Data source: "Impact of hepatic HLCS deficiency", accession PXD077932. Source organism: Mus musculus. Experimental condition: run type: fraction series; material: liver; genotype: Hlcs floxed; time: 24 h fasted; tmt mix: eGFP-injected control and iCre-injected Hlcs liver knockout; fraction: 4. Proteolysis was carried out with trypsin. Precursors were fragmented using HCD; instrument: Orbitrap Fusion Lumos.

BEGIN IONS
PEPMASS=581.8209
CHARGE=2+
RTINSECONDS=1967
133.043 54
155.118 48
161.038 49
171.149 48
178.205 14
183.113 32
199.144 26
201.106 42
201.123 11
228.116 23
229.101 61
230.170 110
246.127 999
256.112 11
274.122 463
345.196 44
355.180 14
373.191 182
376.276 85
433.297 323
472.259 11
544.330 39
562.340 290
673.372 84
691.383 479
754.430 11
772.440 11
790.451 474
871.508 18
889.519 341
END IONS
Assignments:
- y1 +K[TMT6plex], 376.28
- y2 +G, 433.30
- y3 +E, 562.34
- y4 +E, 691.38
- y5 +V, 790.45
- y6 +V, 889.52
- b2 +C[Carbamidomethyl]I, 274.12
- b3 +V, 373.19
- b4 +V, 472.26
- y3-H2O, 544.33
- y4-H2O, 673.37
- y5-H2O, 772.44
- y6-H2O, 871.51
- b2-H2O, 256.11
- b3-H2O, 355.18
- a1, 133.04
- a2, 246.13
- a3, 345.20
- VV-CO internal, 171.15
- VV internal, 199.14
- intact tag, 230.17
Leading candidate: C[Carbamidomethyl]IVVEEGK[TMT6plex]
Confidence in the match: 0.99
Modifications: carbamidomethylation on C1 and a TMT 6/10/11-plex tag on K8
Elemental formula: C47[13C]4H88N11[15N]O16S
Monoisotopic mass: 1161.6267 Da
Backbone bonds with an ion: 6 of 7
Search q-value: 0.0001
Source protein: Destrin (Dstn, Q9R0P5)
Protein's organism: Mus musculus
Measured neutral mass: 1161.627 Da
Residues whose order the peaks leave open: C1-I2